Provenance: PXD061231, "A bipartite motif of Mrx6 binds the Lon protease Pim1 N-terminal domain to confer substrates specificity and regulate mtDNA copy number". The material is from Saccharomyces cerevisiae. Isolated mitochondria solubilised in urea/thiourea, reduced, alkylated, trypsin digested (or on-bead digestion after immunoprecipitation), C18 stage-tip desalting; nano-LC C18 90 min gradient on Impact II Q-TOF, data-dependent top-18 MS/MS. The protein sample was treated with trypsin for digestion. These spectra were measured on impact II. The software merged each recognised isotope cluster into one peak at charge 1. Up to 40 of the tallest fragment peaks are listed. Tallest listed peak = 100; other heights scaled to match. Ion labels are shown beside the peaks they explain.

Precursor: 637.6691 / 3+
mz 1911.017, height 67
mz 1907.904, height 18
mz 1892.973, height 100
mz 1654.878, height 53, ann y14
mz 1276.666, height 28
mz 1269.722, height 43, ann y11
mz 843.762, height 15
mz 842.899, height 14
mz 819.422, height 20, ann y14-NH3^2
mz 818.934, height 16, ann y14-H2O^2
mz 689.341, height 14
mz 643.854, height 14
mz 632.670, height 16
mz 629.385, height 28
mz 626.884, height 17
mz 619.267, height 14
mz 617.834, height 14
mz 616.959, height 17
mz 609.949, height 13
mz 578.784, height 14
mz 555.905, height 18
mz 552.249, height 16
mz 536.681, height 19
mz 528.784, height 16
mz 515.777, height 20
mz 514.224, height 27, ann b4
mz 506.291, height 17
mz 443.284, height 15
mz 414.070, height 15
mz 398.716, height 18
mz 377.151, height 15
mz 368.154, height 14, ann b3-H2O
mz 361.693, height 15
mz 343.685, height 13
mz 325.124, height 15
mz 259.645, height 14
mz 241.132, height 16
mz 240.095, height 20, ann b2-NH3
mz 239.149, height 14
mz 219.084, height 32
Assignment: QQEQQEQQKQPTGLLK (confidence 0.60)
Observed mass: 1909.985 Da